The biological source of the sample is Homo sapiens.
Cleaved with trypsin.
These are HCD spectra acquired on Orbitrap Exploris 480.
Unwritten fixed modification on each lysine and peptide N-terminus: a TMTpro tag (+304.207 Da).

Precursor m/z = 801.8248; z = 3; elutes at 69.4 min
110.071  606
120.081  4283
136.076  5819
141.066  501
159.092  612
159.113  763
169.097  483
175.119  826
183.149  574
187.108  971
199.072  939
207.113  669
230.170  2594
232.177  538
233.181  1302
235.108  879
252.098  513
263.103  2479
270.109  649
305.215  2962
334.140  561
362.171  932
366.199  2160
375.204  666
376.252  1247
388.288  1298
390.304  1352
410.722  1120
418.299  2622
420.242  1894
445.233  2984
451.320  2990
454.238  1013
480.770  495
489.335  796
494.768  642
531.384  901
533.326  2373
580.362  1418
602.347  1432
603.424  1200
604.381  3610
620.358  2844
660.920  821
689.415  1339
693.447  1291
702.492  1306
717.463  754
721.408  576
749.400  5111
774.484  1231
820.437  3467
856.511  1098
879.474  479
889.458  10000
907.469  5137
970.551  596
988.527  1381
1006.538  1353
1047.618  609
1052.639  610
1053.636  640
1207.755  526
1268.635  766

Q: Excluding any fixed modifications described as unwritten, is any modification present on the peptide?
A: No reportable modification.

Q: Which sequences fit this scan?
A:
1. ILKEDILNYLEK	99%

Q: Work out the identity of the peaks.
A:
ion	m/z
imm. Y	136.08
b_5++	604.38
y_1+	451.32
whole tag	305.22
b_1+	418.30
y_4-NH3++	420.24
y_2+	580.36
a_1+	390.30
y_3+	693.45
b_8++	774.48
y_4+	856.51
b_2+	531.38
b_6++	660.92
b_7++	717.46
y_5+	970.55
b_5+	1207.76

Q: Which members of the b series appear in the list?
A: b1, b2, b5, b6, b7 and b8.

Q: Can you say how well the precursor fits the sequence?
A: With a calculated m/z of 801.8275, the error comes to -3.4 ppm.